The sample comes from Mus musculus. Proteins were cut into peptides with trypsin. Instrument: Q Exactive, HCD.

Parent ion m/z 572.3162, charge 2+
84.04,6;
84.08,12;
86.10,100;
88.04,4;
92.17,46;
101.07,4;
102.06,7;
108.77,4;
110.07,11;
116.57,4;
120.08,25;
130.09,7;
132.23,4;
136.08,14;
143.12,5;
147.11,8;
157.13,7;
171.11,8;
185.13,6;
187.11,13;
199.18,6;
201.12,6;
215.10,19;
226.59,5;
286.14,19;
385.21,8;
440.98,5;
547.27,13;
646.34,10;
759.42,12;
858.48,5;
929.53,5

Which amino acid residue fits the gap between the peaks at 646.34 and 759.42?
The gap amounts to 113.08; the matching residue is leucine or isoleucine (L/I) at residue mass 113.08.

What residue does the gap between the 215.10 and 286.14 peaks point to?
The gap is 71.04, which matches alanine (A), residue mass 71.04.

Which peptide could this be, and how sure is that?
DVAVLVGSMPR
Reliability: high

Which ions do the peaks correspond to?
547.27 is y5, 646.34 is y6, 759.42 is y7, 929.53 is y9, 215.10 is b2, 286.14 is b3, 385.21 is b4, 88.04 is a1, 187.11 is a2, 143.12 is internal VA-CO, 171.11 is internal VA, 86.10 is Imm-L/I

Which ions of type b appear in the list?
b2, b3 and b4.